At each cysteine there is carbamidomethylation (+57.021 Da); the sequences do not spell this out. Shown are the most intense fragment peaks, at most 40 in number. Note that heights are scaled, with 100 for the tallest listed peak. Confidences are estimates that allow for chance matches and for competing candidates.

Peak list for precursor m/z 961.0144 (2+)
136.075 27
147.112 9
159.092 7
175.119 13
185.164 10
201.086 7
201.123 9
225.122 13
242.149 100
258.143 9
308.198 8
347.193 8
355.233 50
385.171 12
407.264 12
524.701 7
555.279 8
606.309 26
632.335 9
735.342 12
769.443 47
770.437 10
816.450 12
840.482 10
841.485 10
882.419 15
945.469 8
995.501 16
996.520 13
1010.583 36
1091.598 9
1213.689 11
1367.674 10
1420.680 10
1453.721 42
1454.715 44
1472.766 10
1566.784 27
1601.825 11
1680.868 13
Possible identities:
- IQLISGNTVLFESATAEK (confidence 0.99)
Modified residues: none; Share of listed intensity explained: 54%; Neutral mass: 1920.014 Da
Fragment assignments: 147.112 (y1); 347.193 (y3); 606.309 (y6); 735.342 (y7); 882.419 (y8); 995.501 (y9); 1453.721 (y14); 1566.784 (y15); 242.149 (b2); 355.233 (b3); 258.143 (y2-H2O); 225.122 (b2-NH3); 201.086 (internal AE); 201.123 (internal IS); 1454.715 (y14 iso1)

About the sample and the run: Taxonomy: Mytilus edulis. The digest was prepared with trypsin. Measured on Q Exactive.